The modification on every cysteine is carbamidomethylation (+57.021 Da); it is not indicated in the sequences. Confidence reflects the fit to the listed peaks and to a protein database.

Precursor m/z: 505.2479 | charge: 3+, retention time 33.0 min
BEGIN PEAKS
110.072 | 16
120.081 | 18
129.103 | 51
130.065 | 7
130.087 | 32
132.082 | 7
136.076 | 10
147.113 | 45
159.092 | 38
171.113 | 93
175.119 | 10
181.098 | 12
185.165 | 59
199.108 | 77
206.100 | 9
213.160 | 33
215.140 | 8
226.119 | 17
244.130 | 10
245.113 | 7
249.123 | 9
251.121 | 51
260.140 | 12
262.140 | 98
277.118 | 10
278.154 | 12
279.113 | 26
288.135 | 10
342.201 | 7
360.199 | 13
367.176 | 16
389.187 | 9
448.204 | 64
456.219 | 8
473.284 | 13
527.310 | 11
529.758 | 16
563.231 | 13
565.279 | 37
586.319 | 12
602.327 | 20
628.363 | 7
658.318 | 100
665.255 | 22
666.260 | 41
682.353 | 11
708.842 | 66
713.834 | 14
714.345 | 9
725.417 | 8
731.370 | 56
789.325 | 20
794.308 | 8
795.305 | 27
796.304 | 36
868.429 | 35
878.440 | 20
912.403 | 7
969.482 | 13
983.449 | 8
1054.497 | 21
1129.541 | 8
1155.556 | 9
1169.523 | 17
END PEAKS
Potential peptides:
- PTWALRPEDGEDK (near certain)
PTMs: none; Elemental formula: C66H100N18O23; Calculated monoisotopic mass: 1512.7209 Da; Matched intensity: 53%; Bond coverage: 9 of 12; From protein: Mitotic interactor and substrate of PLK1 (MISP, Q8IVT2); Residues: 107-119; Species: Homo sapiens; Residues whose order the peaks leave open: L5-R6, P7-E8, G10-E11
Interpreted peaks: y1 147.113, y2 262.140, y4 448.204, y5 563.231, y7 789.325, y9^2 529.758, y10 1129.541, y10^2 565.279, y11^2 658.318, y12^2 708.842, b2 199.108, y1-H2O 129.103, y1-NH3 130.087, y2-H2O 244.130, y2-NH3 245.113, b2-H2O 181.098, b3-H2O 367.176, a2 171.113, int. TW-CO 260.140, int. TW 288.135, int. WALR 527.310, imm(W) 159.092

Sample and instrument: Sample: Homo sapiens. Digestion of the proteins employed trypsin. Fragmented using HCD.